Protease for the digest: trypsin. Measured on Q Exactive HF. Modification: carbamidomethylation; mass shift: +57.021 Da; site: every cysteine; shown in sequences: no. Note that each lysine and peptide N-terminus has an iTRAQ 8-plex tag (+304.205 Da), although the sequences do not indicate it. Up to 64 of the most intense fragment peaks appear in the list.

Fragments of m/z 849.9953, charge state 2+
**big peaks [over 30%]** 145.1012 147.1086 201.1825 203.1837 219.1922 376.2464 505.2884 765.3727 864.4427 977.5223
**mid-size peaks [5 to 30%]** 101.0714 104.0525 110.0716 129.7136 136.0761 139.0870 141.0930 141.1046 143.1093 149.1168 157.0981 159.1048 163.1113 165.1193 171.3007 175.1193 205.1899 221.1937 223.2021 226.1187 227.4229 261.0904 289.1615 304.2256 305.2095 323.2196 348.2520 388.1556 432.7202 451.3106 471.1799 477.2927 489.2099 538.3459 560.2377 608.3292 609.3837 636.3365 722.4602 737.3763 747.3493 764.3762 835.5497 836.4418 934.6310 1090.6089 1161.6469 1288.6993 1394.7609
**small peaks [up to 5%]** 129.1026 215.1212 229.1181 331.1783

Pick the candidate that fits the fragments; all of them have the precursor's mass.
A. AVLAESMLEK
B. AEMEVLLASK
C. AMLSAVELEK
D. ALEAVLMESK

Final answer: B, AEMEVLLASK. b and y ions matched: 2 for A, 14 for B, 2 for C and 4 for D.

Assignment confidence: 99%
Interpreted peaks: {"765.3727": "b4", "864.4427": "b5", "977.5223": "b6", "505.2884": "b2", "376.2464": "b1", "636.3365": "b3", "538.3459": "y2", "451.3106": "y1", "609.3837": "y3", "305.2095": "intact tag", "1090.6089": "b7", "477.2927": "a2", "722.4602": "y4", "737.3763": "a4", "835.5497": "y5", "836.4418": "a5", "261.0904": "int EM", "348.2520": "a1", "934.6310": "y6", "1161.6469": "b8", "608.3292": "a3", "747.3493": "b4-H2O", "104.0525": "imm M", "229.1181": "int EV"}